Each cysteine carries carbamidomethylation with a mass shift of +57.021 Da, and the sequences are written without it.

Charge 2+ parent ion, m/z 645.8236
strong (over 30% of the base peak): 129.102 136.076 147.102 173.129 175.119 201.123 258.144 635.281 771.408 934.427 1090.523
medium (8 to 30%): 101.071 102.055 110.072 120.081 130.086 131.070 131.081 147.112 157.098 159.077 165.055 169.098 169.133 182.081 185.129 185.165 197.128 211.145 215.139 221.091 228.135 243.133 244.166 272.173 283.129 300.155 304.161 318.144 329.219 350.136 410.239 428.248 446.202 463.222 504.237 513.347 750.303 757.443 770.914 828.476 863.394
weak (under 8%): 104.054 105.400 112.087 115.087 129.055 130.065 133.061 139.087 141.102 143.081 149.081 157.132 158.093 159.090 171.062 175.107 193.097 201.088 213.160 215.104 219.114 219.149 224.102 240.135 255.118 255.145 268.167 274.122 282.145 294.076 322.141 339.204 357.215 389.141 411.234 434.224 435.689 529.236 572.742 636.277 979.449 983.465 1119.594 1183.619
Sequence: SLGVALDMAEER
Certainty: very strong, 99%
Calculated mass: 1289.6286 Da
Explained intensity: 40%
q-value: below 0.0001
Observed mass: 1289.633 Da
Assignments: y1 175.119, y2 304.161, y4 504.237, y5 635.281, y6 750.303, y7 863.394, y8 934.427, y10 1090.523, b2 201.123, b3 258.144, b4 357.215, b5 428.248, y1-NH3 158.093, b3-H2O 240.135, b4-H2O 339.204, b5-H2O 410.239, a2 173.129, a4 329.219, int GVA 228.135, int ALD 300.155, E immonium 102.055, M immonium 104.054, R-NH3 immonium 112.087

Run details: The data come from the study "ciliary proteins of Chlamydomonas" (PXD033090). Source organism: Chlamydomonas reinhardtii. Peptides were produced with trypsin as the protease. The measurements used Q Exactive HF as the mass spectrometer and HCD for fragmentation.